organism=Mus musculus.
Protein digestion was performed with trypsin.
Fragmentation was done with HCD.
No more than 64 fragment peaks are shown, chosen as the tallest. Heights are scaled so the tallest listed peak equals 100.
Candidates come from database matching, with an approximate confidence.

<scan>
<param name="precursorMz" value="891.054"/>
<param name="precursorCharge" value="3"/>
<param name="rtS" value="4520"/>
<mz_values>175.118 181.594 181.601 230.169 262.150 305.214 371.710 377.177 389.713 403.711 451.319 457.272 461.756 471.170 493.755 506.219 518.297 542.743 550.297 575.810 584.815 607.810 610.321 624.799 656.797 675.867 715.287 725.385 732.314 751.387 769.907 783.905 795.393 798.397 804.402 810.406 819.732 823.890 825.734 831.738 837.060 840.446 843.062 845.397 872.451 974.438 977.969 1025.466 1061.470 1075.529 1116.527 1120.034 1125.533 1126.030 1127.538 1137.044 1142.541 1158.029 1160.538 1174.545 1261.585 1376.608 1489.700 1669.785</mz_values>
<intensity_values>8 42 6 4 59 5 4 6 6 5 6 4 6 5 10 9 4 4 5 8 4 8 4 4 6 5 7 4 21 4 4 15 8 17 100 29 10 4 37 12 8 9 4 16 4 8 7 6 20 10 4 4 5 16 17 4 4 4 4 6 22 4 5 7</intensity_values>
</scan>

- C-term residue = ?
  That is arginine (R).

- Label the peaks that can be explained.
  y1 = 175.118, y2 = 262.150, intact tag = 305.214, y3 = 377.177, b4-H3PO4^2+ = 403.711, int(PEED) = 471.170, y4 = 506.219, b6-H3PO4^2+ = 542.743, b8-H3PO4^2+ = 656.797, y6-NH3 = 715.287, y6 = 732.314, y7 = 845.397, y8 = 974.438, y17-H3PO4^2+ = 977.969, y9 = 1061.470, y10 = 1174.545, y11 = 1261.585, y12 = 1376.608, y13 = 1489.700, y15-H3PO4 = 1669.785

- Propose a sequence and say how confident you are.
  [+304.2071]-M[+15.9949]S[+79.9663]REPT[+79.9663]LDSISELPEEDSR (0.99)

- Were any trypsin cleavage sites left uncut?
  The chain stayed uncut after R3, which makes 1.